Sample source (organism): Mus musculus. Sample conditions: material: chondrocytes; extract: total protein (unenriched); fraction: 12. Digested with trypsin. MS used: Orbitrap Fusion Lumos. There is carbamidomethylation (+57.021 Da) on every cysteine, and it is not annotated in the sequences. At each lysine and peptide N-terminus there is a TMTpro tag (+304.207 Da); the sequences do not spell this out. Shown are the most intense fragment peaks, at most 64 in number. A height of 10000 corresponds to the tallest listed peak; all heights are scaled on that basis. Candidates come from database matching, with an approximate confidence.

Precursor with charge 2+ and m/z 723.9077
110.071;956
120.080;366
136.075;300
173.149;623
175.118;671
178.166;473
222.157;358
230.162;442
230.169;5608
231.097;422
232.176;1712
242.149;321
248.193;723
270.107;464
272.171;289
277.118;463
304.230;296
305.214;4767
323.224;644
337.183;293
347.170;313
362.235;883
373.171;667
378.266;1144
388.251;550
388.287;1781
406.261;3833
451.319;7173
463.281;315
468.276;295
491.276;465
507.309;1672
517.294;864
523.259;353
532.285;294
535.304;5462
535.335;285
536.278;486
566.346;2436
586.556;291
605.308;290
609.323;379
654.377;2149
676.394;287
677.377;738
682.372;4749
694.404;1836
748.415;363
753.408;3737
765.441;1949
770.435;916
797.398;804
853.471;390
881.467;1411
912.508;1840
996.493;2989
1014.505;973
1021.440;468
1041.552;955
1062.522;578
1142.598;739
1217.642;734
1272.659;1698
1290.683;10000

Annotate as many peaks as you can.
y1+ +K (451.319), y2+ +D (566.346), y3+ +Q (694.404), y4+ +A (765.441), y5+ +F (912.508), y6+ +E (1041.552), b1+ +T (406.261), b2+ +E (535.304), b3+ +F (682.372), b4+ +A (753.408), b5+ +Q (881.467), b6+ +D (996.493), y3-H2O+ (676.394), y3-NH3+ (677.377), y4-NH3+ (748.415), b2-H2O+ (517.294), a1+ (378.266), a2+ (507.309), a3+ (654.377), a5+ (853.471), EF internal (277.118), FAQ internal (347.170), imm. F (120.080), tag ion (305.214)

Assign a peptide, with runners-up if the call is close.
1) TEFAQDK (prob. 99%)

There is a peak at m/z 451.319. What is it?
Peak at m/z 451.319, assigned y1+: the last residue (K), charge 1+.